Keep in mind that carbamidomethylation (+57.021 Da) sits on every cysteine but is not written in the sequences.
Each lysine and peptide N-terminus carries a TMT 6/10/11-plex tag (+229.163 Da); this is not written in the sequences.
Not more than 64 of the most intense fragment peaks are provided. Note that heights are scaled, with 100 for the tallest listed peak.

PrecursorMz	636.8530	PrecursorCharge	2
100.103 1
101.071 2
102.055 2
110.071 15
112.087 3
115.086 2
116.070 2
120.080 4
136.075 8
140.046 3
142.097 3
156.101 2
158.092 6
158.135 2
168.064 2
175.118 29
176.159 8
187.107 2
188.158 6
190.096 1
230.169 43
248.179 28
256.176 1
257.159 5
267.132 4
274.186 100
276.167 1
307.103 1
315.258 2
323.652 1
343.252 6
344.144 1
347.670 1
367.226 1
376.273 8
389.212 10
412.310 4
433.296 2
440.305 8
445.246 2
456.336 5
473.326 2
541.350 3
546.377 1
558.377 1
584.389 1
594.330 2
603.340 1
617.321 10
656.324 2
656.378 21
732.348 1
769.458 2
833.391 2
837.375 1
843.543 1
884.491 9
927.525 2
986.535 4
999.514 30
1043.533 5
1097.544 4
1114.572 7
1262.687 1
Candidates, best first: {"PITDLDDVR": "almost certain"}
Elemental formula: C52[13C]4H94N13[15N]O19
Precursor mass error: -0.8 ppm
Explained intensity: 64%
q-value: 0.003
Taxon: Nematostella vectensis
Observed mass: 1271.691 Da
Peak labels: [(112.087, "imm(R-NH3)"), (158.092, "y1-NH3"), (175.118, "y1"), (230.169, "tag ion"), (256.176, "y2-H2O"), (257.159, "y2-NH3"), (274.186, "y2"), (344.144, "DLD internal"), (389.212, "y3"), (412.310, "a2"), (440.305, "b2"), (541.350, "b3"), (617.321, "y5"), (656.378, "b4"), (732.348, "y6"), (769.458, "b5"), (833.391, "y7"), (884.491, "b6"), (999.514, "b7")]

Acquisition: Sample from Nematostella vectensis. Sample conditions: material: decellularized mesoglea (extracellular matrix). Enzyme used for proteolysis: trypsin. The mass spectrometer used for acquisition was Q Exactive.